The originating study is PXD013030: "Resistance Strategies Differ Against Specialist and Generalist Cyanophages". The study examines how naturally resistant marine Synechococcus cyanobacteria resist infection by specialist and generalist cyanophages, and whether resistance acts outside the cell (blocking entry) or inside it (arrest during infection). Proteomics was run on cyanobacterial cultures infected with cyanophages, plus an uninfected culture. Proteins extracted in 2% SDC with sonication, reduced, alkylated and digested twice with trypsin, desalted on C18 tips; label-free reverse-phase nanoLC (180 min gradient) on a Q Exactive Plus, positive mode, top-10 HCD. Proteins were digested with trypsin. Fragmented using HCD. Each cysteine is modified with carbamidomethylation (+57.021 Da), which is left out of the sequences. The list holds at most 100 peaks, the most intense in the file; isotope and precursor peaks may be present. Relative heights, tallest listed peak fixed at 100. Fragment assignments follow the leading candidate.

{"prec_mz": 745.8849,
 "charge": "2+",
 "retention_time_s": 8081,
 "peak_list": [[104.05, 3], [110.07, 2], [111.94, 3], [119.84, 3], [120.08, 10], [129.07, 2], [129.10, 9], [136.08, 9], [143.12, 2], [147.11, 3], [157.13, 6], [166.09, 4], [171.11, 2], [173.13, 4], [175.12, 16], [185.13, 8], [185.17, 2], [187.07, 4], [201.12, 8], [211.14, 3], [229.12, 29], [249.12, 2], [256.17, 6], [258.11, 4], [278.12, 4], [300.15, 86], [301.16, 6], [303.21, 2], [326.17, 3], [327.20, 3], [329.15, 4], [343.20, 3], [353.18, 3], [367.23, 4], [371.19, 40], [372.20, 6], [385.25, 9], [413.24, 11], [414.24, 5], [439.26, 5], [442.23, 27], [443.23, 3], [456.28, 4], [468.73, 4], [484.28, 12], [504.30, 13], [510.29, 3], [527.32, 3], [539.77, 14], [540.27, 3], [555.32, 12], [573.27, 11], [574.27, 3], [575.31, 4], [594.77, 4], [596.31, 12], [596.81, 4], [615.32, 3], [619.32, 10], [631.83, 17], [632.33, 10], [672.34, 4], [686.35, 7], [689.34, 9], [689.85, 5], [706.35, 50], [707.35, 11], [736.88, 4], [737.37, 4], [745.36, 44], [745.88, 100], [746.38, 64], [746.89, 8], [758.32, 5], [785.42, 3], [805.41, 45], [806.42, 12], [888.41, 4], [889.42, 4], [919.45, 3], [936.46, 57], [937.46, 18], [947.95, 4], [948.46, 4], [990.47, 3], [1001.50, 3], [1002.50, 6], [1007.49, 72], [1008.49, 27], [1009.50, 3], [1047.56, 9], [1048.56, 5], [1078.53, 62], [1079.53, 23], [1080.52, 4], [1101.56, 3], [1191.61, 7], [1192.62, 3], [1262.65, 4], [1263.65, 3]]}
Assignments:
y1 +R 175.12
y2 +K 303.21
y5 +DSN 619.32
y6 +S 706.35
y7 +V 805.41
y8 +M 936.46
y8 2+ 468.73
y9 +A 1007.49
y10 +A 1078.53
y10 2+ 539.77
y11 +L 1191.61
y11 2+ 596.31
y12 +A 1262.65
y12 2+ 631.83
y13 2+ +D 689.34
b2 +ID 229.12
b3 +A 300.15
b4 +L 413.24
b5 +A 484.28
b6 +A 555.32
b7 +M 686.35
b8 +V 785.42
y9-NH3 990.47
a2 201.12
a4 385.25
a5 456.28
a6 527.32
prec-H2O 2+ 736.88
prec-NH3 2+ 737.37
internal-AL-CO 157.13
internal-AL 185.13
internal-DA 187.07
internal-ALA 256.17
internal-ALAA 327.20
internal-DALA 371.19
Imm-M 104.05
b3 M+1 301.16
internal-DALA M+1 372.20
y10 2+ M+1 540.27
y11 2+ M+1 596.81
y12 2+ M+1 632.33
y6 M+1 707.35
y7 M+1 806.42
y8 M+1 937.46
y9 M+1 1008.49
y9 M+2 1009.50
y10 M+1 1079.53
y11 M+1 1192.62
y12 M+1 1263.65
Best hit: IDALAAMVSDSNKR [almost certain]
Mods: none
Molecular formula: C61H107N19O22S
Calculated mass: 1489.7559 Da
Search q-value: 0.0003
Neutral mass: 1489.755 Da
Residues whose order the peaks leave open: D10-N12